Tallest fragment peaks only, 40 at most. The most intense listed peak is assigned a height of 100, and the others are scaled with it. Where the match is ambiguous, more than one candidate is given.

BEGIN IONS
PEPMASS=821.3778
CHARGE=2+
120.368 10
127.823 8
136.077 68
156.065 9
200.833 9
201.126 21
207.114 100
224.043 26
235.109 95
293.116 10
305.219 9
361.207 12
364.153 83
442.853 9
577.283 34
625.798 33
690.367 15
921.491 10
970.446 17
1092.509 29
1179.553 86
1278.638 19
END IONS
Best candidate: AYEVSSDEAISEDVK
Posterior probability: 0.99
Chemical formula: C69H108N16O30
Calculated mass: 1640.7417 Da
Explained intensity: 78%
Cleavages seen: 7 of 14
From protein: Uncharacterized protein YpuA (ypuA, P31847)
Residues: 148-162
Precursor neutral mass: 1640.741 Da
Order not fixed by the main ion series: A1-Y2, S6-A9, S11-E12, D13-K15
Fragment matches: 207.11 a2 | 235.11 b2 | 1179.55 y11 | 364.15 b3 | 136.08 imm. Y | 577.28 y5 | 1092.51 y10 | 201.13 int(IS) | 690.37 y6 | 361.21 y3 | 293.12 int(YE)

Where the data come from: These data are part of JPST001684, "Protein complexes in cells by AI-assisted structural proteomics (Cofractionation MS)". The biological material was derived from Bacillus subtilis subsp. subtilis str. 168. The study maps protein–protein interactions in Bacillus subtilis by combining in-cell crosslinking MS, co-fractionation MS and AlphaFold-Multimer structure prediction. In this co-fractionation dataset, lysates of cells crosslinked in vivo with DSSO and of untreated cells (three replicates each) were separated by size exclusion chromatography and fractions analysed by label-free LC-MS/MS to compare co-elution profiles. B. subtilis 168 cells crosslinked in cell with DSSO or untreated, lysed, native size-exclusion co-fractionation, trypsin digestion, C18 cleanup; label-free LC-MS/MS on Q Exactive HF with Ultimate 3000, 90 min gradient; MaxQuant peak lists. Sample conditions: strain: 168. Digestion was done with trypsin.